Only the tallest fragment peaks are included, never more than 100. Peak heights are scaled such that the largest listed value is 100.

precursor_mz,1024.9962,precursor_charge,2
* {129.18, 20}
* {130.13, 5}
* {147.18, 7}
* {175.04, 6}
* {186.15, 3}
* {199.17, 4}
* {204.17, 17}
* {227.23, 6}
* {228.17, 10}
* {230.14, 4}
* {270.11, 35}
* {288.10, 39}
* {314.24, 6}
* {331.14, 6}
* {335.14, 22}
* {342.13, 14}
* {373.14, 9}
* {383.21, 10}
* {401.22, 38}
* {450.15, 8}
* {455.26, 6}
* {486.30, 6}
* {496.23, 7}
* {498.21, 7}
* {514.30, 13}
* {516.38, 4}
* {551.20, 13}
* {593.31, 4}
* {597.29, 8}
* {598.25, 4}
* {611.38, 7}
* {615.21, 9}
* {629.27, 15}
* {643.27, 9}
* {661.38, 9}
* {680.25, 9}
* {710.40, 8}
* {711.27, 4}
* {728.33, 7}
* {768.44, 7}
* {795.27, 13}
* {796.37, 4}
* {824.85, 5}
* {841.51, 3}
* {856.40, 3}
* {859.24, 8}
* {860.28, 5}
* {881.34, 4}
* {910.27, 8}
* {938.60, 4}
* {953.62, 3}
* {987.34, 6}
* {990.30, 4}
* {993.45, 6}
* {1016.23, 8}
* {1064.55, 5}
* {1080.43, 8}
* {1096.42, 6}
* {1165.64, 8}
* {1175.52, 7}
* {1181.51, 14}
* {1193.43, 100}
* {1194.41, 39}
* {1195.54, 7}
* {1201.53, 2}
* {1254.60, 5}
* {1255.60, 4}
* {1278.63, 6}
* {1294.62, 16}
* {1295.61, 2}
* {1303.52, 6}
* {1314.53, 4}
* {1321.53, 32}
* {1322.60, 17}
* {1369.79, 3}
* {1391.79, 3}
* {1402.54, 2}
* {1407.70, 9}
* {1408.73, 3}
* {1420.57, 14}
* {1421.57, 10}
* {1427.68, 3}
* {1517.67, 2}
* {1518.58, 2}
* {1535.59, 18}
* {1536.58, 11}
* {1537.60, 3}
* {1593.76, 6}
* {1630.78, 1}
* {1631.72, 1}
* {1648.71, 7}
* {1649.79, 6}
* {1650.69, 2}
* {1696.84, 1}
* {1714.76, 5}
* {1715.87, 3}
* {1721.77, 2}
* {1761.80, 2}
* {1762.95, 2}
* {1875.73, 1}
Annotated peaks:
- y2+ +GK, 204.17
- y3+ +M, 335.14
- y4+ +D, 450.15
- y5+ +T, 551.20
- y6+ +E, 680.25
- y7+ +D, 795.27
- y8+ +D, 910.27
- y9+ +W, 1096.42
- y10+ +P, 1193.43
- y10++, 597.29
- y11+ +K, 1321.53
- y11++, 661.38
- y12+ +V, 1420.57
- y13+ +D, 1535.59
- y13++, 768.44
- y14+ +L, 1648.71
- y14++, 824.85
- y15+ +L, 1761.80
- y15++, 881.34
- b2+ +SS, 175.04
- b3+ +I, 288.10
- b4+ +L, 401.22
- b5+ +L, 514.30
- b6+ +D, 629.27
- b7+ +V, 728.33
- b8+ +K, 856.40
- b9+ +P, 953.62
- b11+ +WD, 1254.60
- b12+ +D, 1369.79
- b15+ +ETD, 1714.76
- y1-H2O+, 129.18
- y2-H2O+, 186.15
- y10-H2O+, 1175.52
- y11-H2O+, 1303.52
- y12-H2O+, 1402.54
- y13-H2O+, 1517.67
- y14-H2O+, 1630.78
- b3-H2O+, 270.11
- b4-H2O+, 383.21
- b5-H2O+, 496.23
- b6-H2O+, 611.38
- b7-H2O+, 710.40
- b15-H2O+, 1696.84
- a4+, 373.14
- a5+, 486.30
- b7-H2O+ 13C, 711.27
- y7+ 13C, 796.37
- y10+ 13C, 1194.41
- b11+ 13C, 1255.60
- y11+ 13C, 1322.60
- y12+ 13C, 1421.57
- y13+ 13C, 1536.58
- y14+ 13C, 1649.79
- b15+ 13C, 1715.87
- y15+ 13C, 1762.95
Best candidate: SSILLDVKPWDDETDMGK (99%)
Theoretical neutral mass: 2047.9772 Da | Precursor error: +0.3 ppm | Intensity explained: 72% | Backbone bonds with an ion: 15 of 17 | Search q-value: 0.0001 | Precursor neutral mass: 2047.978 Da

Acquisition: Source species: Xenopus laevis. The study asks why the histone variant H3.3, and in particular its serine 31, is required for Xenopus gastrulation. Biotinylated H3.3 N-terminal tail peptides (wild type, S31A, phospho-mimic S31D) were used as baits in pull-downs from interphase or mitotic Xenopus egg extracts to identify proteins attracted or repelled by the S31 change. The sample: material: egg extract; extract: biotinylated H3.3 N-terminal tail peptide pull-down, streptavidin beads. The enzyme used for digestion was trypsin. The fragmentation method was HCD, and the measurements were made on Orbitrap Fusion. Fragments were measured at unit resolution, so match them within 0.5 m/z.